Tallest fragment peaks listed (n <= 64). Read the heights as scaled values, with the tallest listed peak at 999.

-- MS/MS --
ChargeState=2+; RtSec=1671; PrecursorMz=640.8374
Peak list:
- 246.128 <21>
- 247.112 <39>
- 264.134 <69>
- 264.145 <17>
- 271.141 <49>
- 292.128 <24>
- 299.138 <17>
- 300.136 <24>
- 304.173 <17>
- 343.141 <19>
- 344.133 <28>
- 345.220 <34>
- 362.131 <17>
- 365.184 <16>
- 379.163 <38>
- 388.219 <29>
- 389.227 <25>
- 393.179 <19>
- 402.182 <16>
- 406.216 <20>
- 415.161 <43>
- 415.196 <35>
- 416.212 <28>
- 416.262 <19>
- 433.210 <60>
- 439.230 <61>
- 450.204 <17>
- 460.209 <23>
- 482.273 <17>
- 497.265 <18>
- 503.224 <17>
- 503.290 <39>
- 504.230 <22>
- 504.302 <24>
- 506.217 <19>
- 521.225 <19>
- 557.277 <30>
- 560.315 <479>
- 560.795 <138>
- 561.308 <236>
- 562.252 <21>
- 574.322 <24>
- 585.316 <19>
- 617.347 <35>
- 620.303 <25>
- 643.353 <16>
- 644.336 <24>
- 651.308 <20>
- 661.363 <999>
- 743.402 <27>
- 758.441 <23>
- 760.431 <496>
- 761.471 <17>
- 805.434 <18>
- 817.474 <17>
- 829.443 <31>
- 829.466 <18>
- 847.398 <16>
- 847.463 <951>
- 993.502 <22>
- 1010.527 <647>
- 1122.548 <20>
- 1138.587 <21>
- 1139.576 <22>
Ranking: {"AAQYSVTGSAVAR": 0.99}
Elemental formula: C54H89N17O19 | Theoretical neutral mass: 1279.6521 Da | Backbone bonds with an ion: 9 of 12 | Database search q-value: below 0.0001 | Species: Homo sapiens | Precursor neutral mass: 1279.660 Da | Specificity: one end was not made by the enzyme
Matched peaks: 345.22: y3 | 416.26: y4 | 503.29: y5 | 560.32: y6 | 661.36: y7 | 760.43: y8 | 847.46: y9 | 1010.53: y10 | 1138.59: y11 | 271.14: b3 | 620.30: b6 | 643.35: y7-H2O | 644.34: y7-NH3 | 743.40: y8-NH3 | 829.44: y9-H2O | 993.50: y10-NH3 | 560.80: y11-H2O++ | 503.22: b5-H2O | 847.40: b9-H2O | 264.13: int. QY-CO | 292.13: int. QY | 379.16: int. QYS

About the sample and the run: The sample derives from Homo sapiens. Digestion protease: trypsin. Acquisition instrument: timsTOF Pro.